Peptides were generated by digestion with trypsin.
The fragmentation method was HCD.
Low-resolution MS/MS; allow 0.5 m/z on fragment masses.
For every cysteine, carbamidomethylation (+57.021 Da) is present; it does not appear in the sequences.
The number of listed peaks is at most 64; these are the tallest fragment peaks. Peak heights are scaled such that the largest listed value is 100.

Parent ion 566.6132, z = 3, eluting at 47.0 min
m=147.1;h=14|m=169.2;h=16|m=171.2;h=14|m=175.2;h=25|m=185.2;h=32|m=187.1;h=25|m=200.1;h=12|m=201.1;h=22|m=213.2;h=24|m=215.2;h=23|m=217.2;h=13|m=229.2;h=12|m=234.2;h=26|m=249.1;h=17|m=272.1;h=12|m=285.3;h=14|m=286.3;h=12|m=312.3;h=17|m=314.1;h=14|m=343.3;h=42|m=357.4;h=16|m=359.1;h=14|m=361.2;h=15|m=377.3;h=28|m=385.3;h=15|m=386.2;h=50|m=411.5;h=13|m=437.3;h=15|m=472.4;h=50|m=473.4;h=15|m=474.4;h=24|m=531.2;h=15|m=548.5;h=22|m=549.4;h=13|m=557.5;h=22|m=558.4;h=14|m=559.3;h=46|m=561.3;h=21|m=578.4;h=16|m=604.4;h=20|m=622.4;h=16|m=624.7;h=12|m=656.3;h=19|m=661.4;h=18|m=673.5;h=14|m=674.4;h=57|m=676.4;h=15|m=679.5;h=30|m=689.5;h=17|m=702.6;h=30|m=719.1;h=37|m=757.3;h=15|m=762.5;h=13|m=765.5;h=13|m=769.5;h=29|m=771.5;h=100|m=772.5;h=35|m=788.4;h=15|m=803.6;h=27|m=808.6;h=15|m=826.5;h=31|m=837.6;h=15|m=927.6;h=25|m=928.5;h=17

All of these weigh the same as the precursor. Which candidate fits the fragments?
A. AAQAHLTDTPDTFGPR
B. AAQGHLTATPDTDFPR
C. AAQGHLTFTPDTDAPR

Option C. In terms of matched b and y ions, the counts are 5 for A, 6 for B and 13 for C.

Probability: 99%
Peak assignments:
  175.2 y1
  272.1 y2
  343.3 y3
  559.3 y5
  674.4 y6
  771.5 y7
  386.2 y7^2
  578.4 b6
  679.5 b7
  826.5 b8
  927.6 b9
  762.5 b15^2
  661.4 b7-18
  772.5 y7 iso1
  928.5 b9 iso1